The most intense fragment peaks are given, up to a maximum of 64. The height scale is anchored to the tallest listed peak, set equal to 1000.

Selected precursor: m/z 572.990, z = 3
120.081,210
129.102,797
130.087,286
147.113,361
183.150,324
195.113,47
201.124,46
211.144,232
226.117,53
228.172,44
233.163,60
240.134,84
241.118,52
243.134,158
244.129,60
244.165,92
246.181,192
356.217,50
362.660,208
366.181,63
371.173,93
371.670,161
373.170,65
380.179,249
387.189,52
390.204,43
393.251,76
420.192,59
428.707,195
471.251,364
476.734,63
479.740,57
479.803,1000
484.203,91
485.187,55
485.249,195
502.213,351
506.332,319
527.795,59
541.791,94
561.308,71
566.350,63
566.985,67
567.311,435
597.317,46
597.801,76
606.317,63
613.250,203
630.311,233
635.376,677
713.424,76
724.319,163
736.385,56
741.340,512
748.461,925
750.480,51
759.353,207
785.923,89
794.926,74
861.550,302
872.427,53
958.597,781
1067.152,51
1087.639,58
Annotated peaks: 147.11 y1 +K, 246.18 y2 +V, 393.25 y3 +F, 506.33 y4 +L, 635.38 y5 +E, 748.46 y6 +I, 861.55 y7 +L, 958.60 y8 +P, 479.80 y8++, 1087.64 y9 +E, 794.93 y13++, 387.19 b3 +KEE, 502.21 b4 +D, 630.31 b5 +K, 759.35 b6 +E, 380.18 b6++, 428.71 b7++ +P, 485.25 b8++ +L, 541.79 b9++ +I, 606.32 b10++ +E, 736.39 b12++ +LF, 785.92 b13++ +V, 129.10 y1-H2O, 130.09 y1-NH3, 228.17 y2-H2O, 240.13 b2-H2O, 241.12 b2-NH3, 484.20 b4-H2O, 485.19 b4-NH3, 741.34 b6-H2O, 371.17 b6-H2O++, 371.67 b6-NH3++, 420.19 b7-NH3++, 476.73 b8-NH3++, 597.80 b10-NH3++, 566.99 p-H2O+++, 567.31 p-NH3+++, 183.15 int(PL-CO), 211.14 int(PL), 243.13 int(IE), 244.13 int(DK), 356.22 int(LIE), 373.17 int(EDK), 390.20 int(ELF), 713.42 int(PLIELF), 120.08 F immonium
Proposed sequence: KEEDKEPLIELFVK - fairly high, 90%
Modified residues: none | Calculated mass: 1715.9346 Da | Matched intensity: 86% | Bonds covered: 12 of 13 | Source protein: Chloride intracellular channel protein 4 (CLIC4, Q9Y696) | Position in protein: 11-24 | Neutral mass: 1715.948 Da | Order taken from the database: none

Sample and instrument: Source species: Homo sapiens. Fragmentation mode: HCD.